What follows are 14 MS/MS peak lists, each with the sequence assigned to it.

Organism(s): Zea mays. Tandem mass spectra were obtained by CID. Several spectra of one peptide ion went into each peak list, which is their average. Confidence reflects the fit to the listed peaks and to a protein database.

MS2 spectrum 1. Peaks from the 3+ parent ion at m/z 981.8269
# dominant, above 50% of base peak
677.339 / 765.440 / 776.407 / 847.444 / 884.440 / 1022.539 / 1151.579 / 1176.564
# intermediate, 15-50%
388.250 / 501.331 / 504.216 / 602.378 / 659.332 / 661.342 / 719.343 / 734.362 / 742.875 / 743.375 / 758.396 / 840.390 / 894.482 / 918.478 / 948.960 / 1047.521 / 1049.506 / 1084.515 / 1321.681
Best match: IFSSLEVAAEEPWYGIEQEYTLLQK
How sure: 99%
Other possibilities: nothing close
Annotated peaks:
388.25: y3
501.33: y4
602.38: y5
765.44: y6
894.48: y7
1022.54: y8
1151.58: y9
1321.68: y11
661.34: y11(2+)
742.88: y12(2+)
884.44: y14(2+)
948.96: y15(2+)
1084.52: y18(2+)
677.34: b6
776.41: b7
847.44: b8
918.48: b9
1047.52: b10
1176.56: b11
734.36: y12-17(2+)
659.33: b6-18
758.40: b7-18
504.22: internal PWYG
743.38: y12(2+) M+1

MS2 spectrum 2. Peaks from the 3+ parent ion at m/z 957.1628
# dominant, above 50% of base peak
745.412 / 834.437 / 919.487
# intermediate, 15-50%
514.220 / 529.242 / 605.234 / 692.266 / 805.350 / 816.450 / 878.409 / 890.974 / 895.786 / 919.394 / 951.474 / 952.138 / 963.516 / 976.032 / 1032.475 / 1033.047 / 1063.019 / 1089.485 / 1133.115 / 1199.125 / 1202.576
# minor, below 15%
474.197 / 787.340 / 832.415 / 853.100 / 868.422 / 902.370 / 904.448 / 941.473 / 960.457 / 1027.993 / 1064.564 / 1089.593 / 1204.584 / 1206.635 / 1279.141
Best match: LAEC[Carbamidomethyl]MSLNLGLPGAHVAATFAPPFVGTK
How sure: 90%
Other possibilities: nothing close
Annotated peaks:
745.41: y7
816.45: y8
963.52: y9
1064.56: y10
1206.64: y12
834.44: y17(2+)
890.97: y18(2+)
919.49: y19(2+)
976.03: y20(2+)
1033.05: y21(2+)
1089.59: y22(2+)
1133.12: y23(2+)
895.79: y26(3+)
474.20: b4
605.23: b5
692.27: b6
805.35: b7
919.39: b8
1032.48: b9
1089.49: b10
1202.58: b11
832.42: b16(2+)
1063.02: b21(2+)
787.34: b7-18
902.37: b8-17
951.47: parent-17(3+)

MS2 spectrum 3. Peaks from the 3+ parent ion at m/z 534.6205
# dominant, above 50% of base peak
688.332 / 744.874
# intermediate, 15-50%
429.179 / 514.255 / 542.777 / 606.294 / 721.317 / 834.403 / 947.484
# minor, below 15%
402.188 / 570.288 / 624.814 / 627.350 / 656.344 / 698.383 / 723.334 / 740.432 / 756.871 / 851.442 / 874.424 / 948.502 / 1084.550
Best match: ILGAYHLIDSC[Carbamidomethyl]ALR
How sure: 99%
Other possibilities: nothing close
Annotated peaks:
606.29: y5
721.32: y6
834.40: y7
947.48: y8
1084.55: y9
542.78: y9(2+)
688.33: y12(2+)
744.87: y13(2+)
429.18: internal GAYH
948.50: y8 M+1

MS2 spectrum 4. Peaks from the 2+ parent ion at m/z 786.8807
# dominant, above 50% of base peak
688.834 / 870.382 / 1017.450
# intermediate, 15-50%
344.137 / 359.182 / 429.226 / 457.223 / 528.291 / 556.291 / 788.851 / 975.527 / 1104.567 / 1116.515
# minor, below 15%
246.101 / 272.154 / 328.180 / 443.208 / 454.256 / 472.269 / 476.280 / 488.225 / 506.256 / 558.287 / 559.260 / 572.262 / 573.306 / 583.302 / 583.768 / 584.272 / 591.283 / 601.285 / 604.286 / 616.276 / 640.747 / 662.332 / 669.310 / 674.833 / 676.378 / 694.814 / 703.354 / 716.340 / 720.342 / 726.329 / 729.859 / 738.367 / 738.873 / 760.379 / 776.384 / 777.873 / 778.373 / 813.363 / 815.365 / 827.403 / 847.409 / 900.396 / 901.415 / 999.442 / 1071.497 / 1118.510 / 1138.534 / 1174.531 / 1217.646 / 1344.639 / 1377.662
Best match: LDDLVFGSGYTTER
How sure: 99%
Other possibilities: nothing close
Annotated peaks:
669.31: y5
726.33: y6
813.36: y7
870.38: y8
1017.45: y9
1116.52: y10
344.14: b3
457.22: b4
556.29: b5
703.35: b6
760.38: b7
847.41: b8
999.44: y9-18
429.23: a4
528.29: a5
777.87: parent-18(2+)
328.18: internal DLV
443.21: internal DDLV
778.37: parent-18(2+) M+1

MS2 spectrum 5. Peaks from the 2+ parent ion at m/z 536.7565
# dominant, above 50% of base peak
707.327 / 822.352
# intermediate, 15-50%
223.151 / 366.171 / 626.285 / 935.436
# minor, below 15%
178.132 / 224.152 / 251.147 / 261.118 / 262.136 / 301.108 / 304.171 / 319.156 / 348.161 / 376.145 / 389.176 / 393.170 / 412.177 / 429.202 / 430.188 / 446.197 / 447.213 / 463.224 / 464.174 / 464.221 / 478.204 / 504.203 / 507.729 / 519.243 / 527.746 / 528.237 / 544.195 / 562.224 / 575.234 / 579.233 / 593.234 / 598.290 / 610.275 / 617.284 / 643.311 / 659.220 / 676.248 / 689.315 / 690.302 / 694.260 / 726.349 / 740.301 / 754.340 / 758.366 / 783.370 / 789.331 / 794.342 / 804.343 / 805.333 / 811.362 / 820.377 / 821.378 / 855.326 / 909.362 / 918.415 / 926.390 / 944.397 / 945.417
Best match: HIDPYQGDK
How sure: 99%
Other possibilities: nothing close
Annotated peaks:
262.14: y2
319.16: y3
447.21: y4
610.28: y5
707.33: y6
822.35: y7
935.44: y8
251.15: b2
366.17: b3
463.22: b4
626.29: b5
754.34: b6
811.36: b7
926.39: b8
429.20: y4-18
430.19: y4-17
689.32: y6-18
690.30: y6-17
804.34: y7-18
805.33: y7-17
918.42: y8-17
348.16: b3-18
794.34: b7-17
909.36: b8-17
223.15: a2
598.29: a5
726.35: a6
783.37: a7
527.75: parent-18(2+)
528.24: parent-17(2+)
261.12: internal PY
301.11: internal QGD
376.15: internal DPY
389.18: internal PYQ
446.20: internal PYQG
464.17: internal YQGD
504.20: internal DPYQ
224.15: a2 M+1
464.22: b4 M+1

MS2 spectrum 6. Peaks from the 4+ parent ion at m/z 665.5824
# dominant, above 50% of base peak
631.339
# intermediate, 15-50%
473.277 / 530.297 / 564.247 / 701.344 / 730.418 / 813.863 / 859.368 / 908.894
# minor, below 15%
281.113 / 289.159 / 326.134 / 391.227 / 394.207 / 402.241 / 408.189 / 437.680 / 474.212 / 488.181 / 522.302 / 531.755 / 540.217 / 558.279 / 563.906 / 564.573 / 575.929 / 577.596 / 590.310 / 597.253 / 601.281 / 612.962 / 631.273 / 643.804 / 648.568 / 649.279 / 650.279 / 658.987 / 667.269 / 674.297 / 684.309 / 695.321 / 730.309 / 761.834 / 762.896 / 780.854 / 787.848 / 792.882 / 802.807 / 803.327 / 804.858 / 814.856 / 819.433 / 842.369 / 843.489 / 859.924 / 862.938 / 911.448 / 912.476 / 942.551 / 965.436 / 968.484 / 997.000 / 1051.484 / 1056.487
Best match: IHHC[Carbamidomethyl]TPDDEKPNLC[Carbamidomethyl]VLVTGALGGR
How sure: 90%
Other possibilities: nothing close
Annotated peaks:
289.16: y3
402.24: y4
473.28: y5
530.30: y6
631.34: y7
730.42: y8
843.49: y9
942.55: y10
649.28: b5
326.13: b8(3+)
859.37: b14(2+)
908.89: b15(2+)
965.44: b16(2+)
997.00: y19-18(2+)
631.27: b5-18
1056.49: b18-18(2+)

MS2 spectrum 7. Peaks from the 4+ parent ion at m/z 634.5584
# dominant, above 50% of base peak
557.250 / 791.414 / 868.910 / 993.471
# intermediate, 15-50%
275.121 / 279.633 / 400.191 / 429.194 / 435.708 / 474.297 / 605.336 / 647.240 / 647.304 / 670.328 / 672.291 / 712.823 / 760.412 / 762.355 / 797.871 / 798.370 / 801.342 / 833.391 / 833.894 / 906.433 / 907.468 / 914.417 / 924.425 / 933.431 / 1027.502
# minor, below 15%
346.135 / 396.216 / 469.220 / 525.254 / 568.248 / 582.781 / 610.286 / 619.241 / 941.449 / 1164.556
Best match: HHPGQIEAAAVMEHILEGSSYMK
How sure: 99%
Other possibilities: nothing close
Annotated peaks:
672.29: y6
801.34: y7
914.42: y8
1027.50: y9
1164.56: y10
582.78: y10(2+)
647.30: y11(2+)
712.82: y12(2+)
762.36: y13(2+)
797.87: y14(2+)
833.39: y15(2+)
868.91: y16(2+)
933.43: y17(2+)
275.12: b2
429.19: b4
557.25: b5
670.33: b6
400.19: b7(2+)
435.71: b8(2+)
941.45: b9
924.43: b9-17
396.22: internal PGQI
525.25: internal PGQIE
798.37: y14(2+) M+1
833.89: y15(2+) M+1

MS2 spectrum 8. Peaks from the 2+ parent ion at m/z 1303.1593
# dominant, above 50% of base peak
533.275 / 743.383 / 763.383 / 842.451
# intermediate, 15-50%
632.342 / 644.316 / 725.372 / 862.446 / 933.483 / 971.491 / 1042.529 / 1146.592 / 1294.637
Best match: GVVATTDVVEAC[Carbamidomethyl]TGVNVAVMVGGFPR
How sure: 90%
Other possibilities: nothing close
Annotated peaks:
533.28: y5
632.34: y6
763.38: y7
862.45: y8
933.48: y9
1146.59: y11
644.32: b7
743.38: b8
842.45: b9
971.49: b10
1042.53: b11
725.37: b8-18
1294.64: parent-17(2+)

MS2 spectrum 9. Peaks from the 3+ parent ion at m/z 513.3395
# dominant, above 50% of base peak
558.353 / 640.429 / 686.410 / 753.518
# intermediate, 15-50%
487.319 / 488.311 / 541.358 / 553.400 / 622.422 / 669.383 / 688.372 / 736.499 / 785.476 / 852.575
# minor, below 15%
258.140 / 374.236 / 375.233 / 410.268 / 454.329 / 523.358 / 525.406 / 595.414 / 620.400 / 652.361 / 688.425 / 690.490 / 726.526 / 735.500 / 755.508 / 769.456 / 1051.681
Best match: KLVLVSIVQALVQK
How sure: 99%
Other possibilities: nothing close
Annotated peaks:
374.24: y3
487.32: y4
558.35: y5
686.41: y6
785.48: y7
454.33: b4
553.40: b5
640.43: b6
753.52: b7
852.58: b8
1051.68: b10
258.14: y2-17
669.38: y6-17
622.42: b6-18
735.50: b7-18
736.50: b7-17
525.41: a5

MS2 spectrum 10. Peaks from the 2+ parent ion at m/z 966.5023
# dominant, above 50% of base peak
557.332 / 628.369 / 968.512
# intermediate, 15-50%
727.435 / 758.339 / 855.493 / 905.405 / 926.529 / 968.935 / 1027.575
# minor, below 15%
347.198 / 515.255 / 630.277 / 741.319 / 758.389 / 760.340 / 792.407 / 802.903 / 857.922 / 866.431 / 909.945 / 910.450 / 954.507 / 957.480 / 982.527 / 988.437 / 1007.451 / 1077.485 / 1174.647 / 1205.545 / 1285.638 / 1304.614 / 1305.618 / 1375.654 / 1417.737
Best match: ISQWDQFTAQVAPITAR
How sure: 99%
Other possibilities: nothing close
Annotated peaks:
347.20: y3
557.33: y5
628.37: y6
727.44: y7
855.49: y8
926.53: y9
1027.58: y10
1174.65: y11
1417.74: y13
866.43: y15(2+)
909.95: y16(2+)
515.26: b4
630.28: b5
758.34: b6
905.41: b7
1077.49: b9
1205.55: b10
1304.61: b11
1375.65: b12
857.92: y15-17(2+)
741.32: b6-17
988.44: b8-18
957.48: parent-18(2+)
910.45: y16(2+) M+1
1305.62: b11 M+1

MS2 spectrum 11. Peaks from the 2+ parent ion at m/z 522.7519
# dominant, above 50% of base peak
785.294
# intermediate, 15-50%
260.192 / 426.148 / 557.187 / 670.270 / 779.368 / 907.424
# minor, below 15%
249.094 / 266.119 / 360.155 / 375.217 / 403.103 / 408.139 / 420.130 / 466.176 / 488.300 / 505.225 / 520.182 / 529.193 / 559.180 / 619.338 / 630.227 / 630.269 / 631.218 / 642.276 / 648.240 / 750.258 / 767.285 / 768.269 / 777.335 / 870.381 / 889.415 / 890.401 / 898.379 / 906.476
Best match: HQC[Carbamidomethyl]MIDLK
How sure: 99%
Other possibilities: nothing close
Annotated peaks:
260.19: y2
375.22: y3
488.30: y4
619.34: y5
779.37: y6
907.42: y7
266.12: b2
426.15: b3
557.19: b4
670.27: b5
785.29: b6
898.38: b7
889.42: y7-18
890.40: y7-17
249.09: b2-17
408.14: b3-18
767.29: b6-18
768.27: b6-17
529.19: a4
642.28: a5
870.38: a7
360.16: internal MID
420.13: internal QC[Carbamidomethyl]M
520.18: internal C[Carbamidomethyl]MID

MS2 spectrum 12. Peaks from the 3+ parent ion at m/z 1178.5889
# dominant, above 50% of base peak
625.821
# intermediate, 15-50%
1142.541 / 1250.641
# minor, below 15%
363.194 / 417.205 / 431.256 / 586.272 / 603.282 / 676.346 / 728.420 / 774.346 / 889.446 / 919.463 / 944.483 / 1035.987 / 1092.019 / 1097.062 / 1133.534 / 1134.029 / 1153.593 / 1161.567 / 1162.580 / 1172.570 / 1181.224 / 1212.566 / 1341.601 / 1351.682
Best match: GYPVWGNPNQVEPFLQENLTPPPAC[Carbamidomethyl]PSIVNAK
How sure: 90%
Other possibilities: nothing close
Annotated peaks:
431.26: y4
728.42: y7
1153.59: y11
1250.64: y12
625.82: y12(2+)
1351.68: y13
676.35: y13(2+)
1097.06: y20(2+)
1161.57: y21(2+)
417.21: b4
603.28: b5
774.35: b7
1212.57: b11
1341.60: b12
1172.57: parent-18(3+)
363.19: internal PPPA

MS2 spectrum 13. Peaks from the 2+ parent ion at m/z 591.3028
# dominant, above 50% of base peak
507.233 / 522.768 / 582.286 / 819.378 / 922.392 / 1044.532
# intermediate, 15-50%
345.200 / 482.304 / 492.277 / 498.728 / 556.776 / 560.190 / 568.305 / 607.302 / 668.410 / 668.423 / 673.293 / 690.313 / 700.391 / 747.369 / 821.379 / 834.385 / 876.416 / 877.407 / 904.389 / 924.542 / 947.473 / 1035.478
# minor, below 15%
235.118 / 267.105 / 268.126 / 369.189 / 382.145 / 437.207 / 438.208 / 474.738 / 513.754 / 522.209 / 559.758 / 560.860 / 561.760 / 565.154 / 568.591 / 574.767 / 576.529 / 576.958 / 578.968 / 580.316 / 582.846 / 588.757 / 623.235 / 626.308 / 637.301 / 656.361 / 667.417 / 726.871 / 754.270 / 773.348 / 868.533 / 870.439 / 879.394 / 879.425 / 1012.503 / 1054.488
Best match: HPKPDDTMLK
How sure: 99%
Other possibilities: nothing close
Annotated peaks:
492.28: y4
607.30: y5
819.38: y7
947.47: y8
1044.53: y9
522.77: y9(2+)
235.12: b2
690.31: b6
922.39: b8
1035.48: b9
513.75: y9-18(2+)
345.20: b3-18
673.29: b6-17
773.35: b7-18
904.39: b8-18
582.29: parent-18(2+)
560.19: internal PDDTM

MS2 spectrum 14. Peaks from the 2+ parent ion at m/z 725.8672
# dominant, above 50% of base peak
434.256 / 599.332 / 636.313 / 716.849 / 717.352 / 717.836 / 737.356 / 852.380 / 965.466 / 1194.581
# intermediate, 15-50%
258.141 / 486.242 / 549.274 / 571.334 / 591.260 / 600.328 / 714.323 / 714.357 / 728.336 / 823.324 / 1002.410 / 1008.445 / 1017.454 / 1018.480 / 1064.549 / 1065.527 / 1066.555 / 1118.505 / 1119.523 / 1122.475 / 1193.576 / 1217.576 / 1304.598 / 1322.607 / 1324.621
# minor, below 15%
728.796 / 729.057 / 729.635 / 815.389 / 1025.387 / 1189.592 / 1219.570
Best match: KEEVLDTSDTVSK
How sure: 99%
Other possibilities: nothing close
Annotated peaks:
434.26: y4
549.27: y5
636.31: y6
737.36: y7
852.38: y8
965.47: y9
1064.55: y10
1193.58: y11
1322.61: y12
258.14: b2
486.24: b4
599.33: b5
714.36: b6
815.39: b7
1017.45: b9
1118.51: b10
1217.58: b11
1304.60: b12
571.33: a5
1189.59: a11
716.85: parent-18(2+)
717.35: parent-17(2+)
600.33: b5 M+1
1119.52: b10 M+1
1194.58: y11 M+1